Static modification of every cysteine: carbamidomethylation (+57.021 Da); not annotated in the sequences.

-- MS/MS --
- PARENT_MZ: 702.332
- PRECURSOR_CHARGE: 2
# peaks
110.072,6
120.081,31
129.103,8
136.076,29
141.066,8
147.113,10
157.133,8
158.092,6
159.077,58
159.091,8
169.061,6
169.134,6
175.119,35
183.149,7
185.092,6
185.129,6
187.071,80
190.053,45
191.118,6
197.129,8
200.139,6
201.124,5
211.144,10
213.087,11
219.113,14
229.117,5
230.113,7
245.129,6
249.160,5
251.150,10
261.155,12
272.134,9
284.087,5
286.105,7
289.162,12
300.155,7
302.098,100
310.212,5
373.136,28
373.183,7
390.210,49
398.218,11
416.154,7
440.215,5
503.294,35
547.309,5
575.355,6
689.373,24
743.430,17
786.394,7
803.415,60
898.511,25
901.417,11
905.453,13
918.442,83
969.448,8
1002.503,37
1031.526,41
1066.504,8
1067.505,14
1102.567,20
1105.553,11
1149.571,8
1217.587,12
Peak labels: 175.119 (y1); 289.162 (y2); 390.210 (y3); 503.294 (y4); 689.373 (y5); 803.415 (y6); 918.442 (y7); 1031.526 (y8); 1102.567 (y9); 1217.587 (y10); 187.071 (b2); 302.098 (b3); 373.136 (b4); 158.092 (y1-NH3); 272.134 (y2-NH3); 373.183 (y3-NH3); 786.394 (y6-NH3); 901.417 (y7-NH3); 169.061 (b2-H2O); 284.087 (b3-H2O); 159.077 (a2); 157.133 (internal AL-CO); 185.129 (internal AL); 201.124 (internal LD-CO); 229.117 (internal LD); 300.155 (internal DAL); 416.154 (internal DNW); 159.091 (imm(W))
First choice: DADALDNWITNR
Confidence in the match: 99%
Formula: C59H90N18O22
Intensity explained: 63%
Bond coverage: 10 of 11
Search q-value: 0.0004
Precursor neutral mass: 1402.649 Da
Order taken from the database: D1-A2

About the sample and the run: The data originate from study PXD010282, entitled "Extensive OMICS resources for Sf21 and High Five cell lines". Species in the dataset: Spodoptera frugiperda and Trichoplusia ni. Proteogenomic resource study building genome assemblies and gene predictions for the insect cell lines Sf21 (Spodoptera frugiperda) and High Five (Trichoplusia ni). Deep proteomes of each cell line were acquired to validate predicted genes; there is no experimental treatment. The sample: strain: Sf21; material: cells; extract: tryptic peptides, high pH reversed-phase prefractionated; method: MaxQuant Andromeda peak list, HCD FTMS. The proteins had been digested by trypsin. Charge deconvolution was applied to those fragments whose charge was readable.